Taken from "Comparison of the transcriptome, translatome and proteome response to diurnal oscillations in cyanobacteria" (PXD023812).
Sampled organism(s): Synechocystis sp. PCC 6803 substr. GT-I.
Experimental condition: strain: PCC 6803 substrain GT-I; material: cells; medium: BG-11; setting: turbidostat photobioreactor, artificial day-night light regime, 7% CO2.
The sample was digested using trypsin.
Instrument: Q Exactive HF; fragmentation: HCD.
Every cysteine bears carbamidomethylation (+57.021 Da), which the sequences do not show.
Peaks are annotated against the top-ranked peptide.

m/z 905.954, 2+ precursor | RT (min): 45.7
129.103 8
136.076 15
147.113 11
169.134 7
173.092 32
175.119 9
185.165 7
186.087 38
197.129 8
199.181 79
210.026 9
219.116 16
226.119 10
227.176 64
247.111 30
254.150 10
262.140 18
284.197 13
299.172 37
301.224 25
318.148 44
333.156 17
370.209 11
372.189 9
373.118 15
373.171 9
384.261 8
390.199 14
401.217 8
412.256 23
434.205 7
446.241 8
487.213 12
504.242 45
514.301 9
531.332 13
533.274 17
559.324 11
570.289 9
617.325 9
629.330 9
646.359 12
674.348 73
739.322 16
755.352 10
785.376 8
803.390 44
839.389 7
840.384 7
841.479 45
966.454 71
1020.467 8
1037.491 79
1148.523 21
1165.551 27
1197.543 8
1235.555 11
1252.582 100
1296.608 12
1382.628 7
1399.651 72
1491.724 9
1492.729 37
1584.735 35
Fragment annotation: y1-H2O (129.103), immonium Y (136.076), y1 (147.113), int(GQ) (186.087), a2 (199.181), b2 (227.176), y2 (262.140), b3 (284.197), int(LGQ) (299.172), int(GQF) (333.156), y3-H2O (372.189), y3-NH3 (373.171), a4 (384.261), y3 (390.199), b4 (412.256), int(FSQA) (434.205), int(LGQF) (446.241), y4-NH3 (487.213), y4 (504.242), a5 (531.332), b5 (559.324), y5 (617.325), b6-NH3 (629.330), b6 (646.359), y6 (674.348), y13-H2O²⁺ (755.352), y7-H2O (785.376), y7 (803.390), y8 (966.454), y9-NH3 (1020.467), y9 (1037.491), y10-NH3 (1148.523), y10 (1165.551), y11-NH3 (1235.555), y11 (1252.582), y12-NH3 (1382.628), y12 (1399.651), y14 (1584.735)
Call: LLGQFSQAYEGLNQDK
Estimated probability: 0.99
Alternative assignments: none found
Modifications: none
Elemental formula: C80H123N21O27
Calculated monoisotopic mass: 1809.8897 Da
From protein: Slr1503 protein (slr1503, P73939)
Position in protein: 72-87
Species: Synechocystis sp.